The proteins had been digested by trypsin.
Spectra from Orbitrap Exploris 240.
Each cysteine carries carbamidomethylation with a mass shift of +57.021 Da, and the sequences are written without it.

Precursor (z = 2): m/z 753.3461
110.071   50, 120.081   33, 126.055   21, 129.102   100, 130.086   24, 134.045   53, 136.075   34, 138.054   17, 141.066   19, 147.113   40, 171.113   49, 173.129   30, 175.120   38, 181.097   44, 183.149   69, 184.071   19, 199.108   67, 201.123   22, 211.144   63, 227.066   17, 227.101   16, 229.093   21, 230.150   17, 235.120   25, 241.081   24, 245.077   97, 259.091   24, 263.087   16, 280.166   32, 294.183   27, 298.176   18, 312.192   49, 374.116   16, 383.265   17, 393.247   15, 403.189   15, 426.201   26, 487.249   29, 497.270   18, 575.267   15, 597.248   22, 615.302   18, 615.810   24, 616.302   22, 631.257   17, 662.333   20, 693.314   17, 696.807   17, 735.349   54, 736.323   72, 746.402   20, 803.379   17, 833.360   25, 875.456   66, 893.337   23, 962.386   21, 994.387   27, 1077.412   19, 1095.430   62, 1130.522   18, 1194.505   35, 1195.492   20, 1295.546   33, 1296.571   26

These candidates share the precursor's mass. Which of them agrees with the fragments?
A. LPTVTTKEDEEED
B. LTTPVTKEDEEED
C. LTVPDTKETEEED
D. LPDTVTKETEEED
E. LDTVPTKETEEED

A. Looking at matched b and y ions, we get 10 for A, 5 for B, 4 for C, 5 for D and 3 for E.

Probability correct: 0.99
Fragment assignments:
- y1, 134.045
- a2, 183.149
- b2, 211.144
- y2-H2O, 245.077
- y2, 263.087
- int. PTV-H2O, 280.166
- b3-H2O, 294.183
- int. PTV, 298.176
- b3, 312.192
- y3-H2O, 374.116
- b4-H2O, 393.247
- y12^2, 696.807
- y7, 893.337
- y8, 994.387
- y9-H2O, 1077.412
- y9, 1095.430
- y10, 1194.505
- y11, 1295.546